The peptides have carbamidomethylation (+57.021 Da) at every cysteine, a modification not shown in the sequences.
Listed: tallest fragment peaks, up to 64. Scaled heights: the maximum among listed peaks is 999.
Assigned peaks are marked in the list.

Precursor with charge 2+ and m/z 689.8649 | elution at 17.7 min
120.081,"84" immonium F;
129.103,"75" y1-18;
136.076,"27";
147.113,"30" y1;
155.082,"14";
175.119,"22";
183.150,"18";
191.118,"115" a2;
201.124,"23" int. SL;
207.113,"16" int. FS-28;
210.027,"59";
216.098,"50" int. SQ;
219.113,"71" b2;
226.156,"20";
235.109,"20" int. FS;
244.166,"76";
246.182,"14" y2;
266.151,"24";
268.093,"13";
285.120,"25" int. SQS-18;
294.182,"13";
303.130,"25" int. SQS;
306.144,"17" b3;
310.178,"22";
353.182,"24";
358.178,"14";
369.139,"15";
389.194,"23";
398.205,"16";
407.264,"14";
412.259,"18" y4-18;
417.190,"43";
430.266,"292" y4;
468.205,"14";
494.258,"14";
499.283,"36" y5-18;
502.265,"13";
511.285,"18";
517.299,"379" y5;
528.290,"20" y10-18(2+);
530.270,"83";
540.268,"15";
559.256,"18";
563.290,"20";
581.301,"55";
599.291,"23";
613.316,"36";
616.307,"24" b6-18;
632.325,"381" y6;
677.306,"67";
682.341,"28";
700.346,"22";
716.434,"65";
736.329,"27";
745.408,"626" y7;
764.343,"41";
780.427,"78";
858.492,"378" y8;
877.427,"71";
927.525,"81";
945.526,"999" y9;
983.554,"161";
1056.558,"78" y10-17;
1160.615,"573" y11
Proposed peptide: AFSQSLLDSPSVK (confidence 0.99)
Modified residues: none
Chemical formula: C61H99N15O21
Calculated monoisotopic mass: 1377.7140 Da
Intensity explained: 76%
Bond coverage: 10 of 12
Observed mass: 1377.715 Da
Order not fixed by the main ion series: A1-F2, P10-S11

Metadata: Species in the dataset: Toxoplasma gondii RH and Toxoplasma gondii PRU. Proteolytic enzyme: trypsin.